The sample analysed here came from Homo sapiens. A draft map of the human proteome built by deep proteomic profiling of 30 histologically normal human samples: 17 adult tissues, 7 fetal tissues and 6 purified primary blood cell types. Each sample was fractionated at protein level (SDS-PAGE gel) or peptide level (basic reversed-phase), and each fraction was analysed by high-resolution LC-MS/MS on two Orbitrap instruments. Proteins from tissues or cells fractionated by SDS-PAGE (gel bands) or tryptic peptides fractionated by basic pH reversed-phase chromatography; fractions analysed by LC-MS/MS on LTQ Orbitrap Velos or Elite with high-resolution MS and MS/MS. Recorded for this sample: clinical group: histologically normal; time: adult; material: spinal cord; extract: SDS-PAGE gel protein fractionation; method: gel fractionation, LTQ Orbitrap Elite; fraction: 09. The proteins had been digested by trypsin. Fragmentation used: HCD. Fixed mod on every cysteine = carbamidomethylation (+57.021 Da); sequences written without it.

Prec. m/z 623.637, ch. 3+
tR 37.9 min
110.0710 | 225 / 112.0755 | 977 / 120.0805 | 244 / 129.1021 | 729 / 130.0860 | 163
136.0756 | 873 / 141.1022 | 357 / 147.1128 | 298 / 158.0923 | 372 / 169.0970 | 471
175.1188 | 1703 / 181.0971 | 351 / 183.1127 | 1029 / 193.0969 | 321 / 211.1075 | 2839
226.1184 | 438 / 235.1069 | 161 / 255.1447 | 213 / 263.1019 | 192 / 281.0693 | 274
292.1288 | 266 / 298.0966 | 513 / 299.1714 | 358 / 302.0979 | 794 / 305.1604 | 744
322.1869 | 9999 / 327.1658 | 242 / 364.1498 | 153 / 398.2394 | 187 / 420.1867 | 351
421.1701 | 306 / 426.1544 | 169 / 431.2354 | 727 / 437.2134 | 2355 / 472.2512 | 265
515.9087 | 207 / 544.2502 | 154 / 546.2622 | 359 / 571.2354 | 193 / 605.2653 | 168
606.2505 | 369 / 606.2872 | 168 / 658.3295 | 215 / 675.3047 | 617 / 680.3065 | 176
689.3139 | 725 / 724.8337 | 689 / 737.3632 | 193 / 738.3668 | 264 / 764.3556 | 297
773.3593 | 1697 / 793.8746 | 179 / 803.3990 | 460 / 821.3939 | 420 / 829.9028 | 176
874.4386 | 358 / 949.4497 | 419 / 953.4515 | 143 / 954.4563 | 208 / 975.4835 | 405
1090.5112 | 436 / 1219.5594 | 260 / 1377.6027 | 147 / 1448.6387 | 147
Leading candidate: (ac)-PALPAGTEDTAKEDAANR (near certain, 99%)
Mods: acetylation on the N-terminus
Calculated monoisotopic mass: 1867.8912 Da
Intensity explained: 40%
Protein match: Gelsolin (GSN, P06396)
Position in protein: 278-295
Fragment ions:
| m/z | ion |
|---|---|
| 211.11 | b2 |
| 175.12 | y1 |
| 773.36 | y15 2+ |
| 183.11 | a2 |
| 112.08 | a1 |
| 431.24 | y4 |
| 689.31 | y13 2+ |
| 724.83 | y14 2+ |
| 675.30 | y6 |
| 803.40 | y7 |
| 226.12 | PAG internal |
| 1090.51 | y10 |
| 821.39 | y16-NH3 2+ |
| 975.48 | y9 |
| 158.09 | y1-NH3 |
| 546.26 | y5 |
| 874.44 | y8 |
| 193.10 | b2-H2O |
| 764.36 | y15-H2O 2+ |
| 1219.56 | y11 |
| 327.17 | PAGT internal |
| 515.91 | y15 3+ |
| 571.24 | PAGTED internal |
| 680.31 | y13-H2O 2+ |
| 829.90 | y16 2+ |